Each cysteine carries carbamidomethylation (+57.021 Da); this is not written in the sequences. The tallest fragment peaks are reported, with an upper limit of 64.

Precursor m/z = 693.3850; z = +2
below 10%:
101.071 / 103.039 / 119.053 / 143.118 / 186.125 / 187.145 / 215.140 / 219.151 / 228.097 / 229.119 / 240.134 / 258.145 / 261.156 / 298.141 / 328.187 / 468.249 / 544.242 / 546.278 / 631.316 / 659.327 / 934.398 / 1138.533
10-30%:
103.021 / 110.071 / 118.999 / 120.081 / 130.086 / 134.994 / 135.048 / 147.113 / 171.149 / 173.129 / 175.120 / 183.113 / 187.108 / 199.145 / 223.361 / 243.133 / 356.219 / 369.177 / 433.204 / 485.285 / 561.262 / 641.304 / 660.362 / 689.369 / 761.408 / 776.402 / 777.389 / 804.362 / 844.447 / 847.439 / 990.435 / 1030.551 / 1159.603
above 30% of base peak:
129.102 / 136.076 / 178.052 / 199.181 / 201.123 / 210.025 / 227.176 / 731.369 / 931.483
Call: LLEVSLGIQGDNK [very strong]
Elemental formula: C60H104N16O21
Error: -0.5 ppm
Explained intensity: 42%
Protein: N-terminal acetyltransferase A complex subunit NAT1 (NAT1, P12945)
Protein's organism: Saccharomyces cerevisiae
Peaks accounted for: immonium Q at 101.071, y1-H2O+ at 129.102, y1-NH3+ at 130.086, y1+ at 147.113, a2+ at 199.181, b2+ at 227.176, int. SLG-H2O at 240.134, int. SLG at 258.145, y2+ at 261.156, b3+ at 356.219, y4+ at 433.204, y5-NH3+ at 544.242, y5+ at 561.262, y7+ at 731.369, y8+ at 844.447, y9+ at 931.483, y10+ at 1030.551, y11+ at 1159.603

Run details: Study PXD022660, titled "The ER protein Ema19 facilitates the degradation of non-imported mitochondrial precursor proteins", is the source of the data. The study's record names Chlamydomonas reinhardtii and Saccharomyces cerevisiae. Yeast grown in full glucose medium, glass-bead lysis, GFP-Trap pull-down, on-bead trypsin digest, C18 stage tips; 30 cm C18 column, 90 min gradient, Q Exactive HF, data-dependent top15 HCD. Experimental condition: material: cell lysate; medium: full medium with 2% glucose; extract: GFP-Trap co-immunoprecipitation, on-bead tryptic digest. Peptides were generated by digestion with trypsin. Recorded on Q Exactive HF. Fragment m/z values are singly charged equivalents where a charge could be assigned, and as recorded otherwise.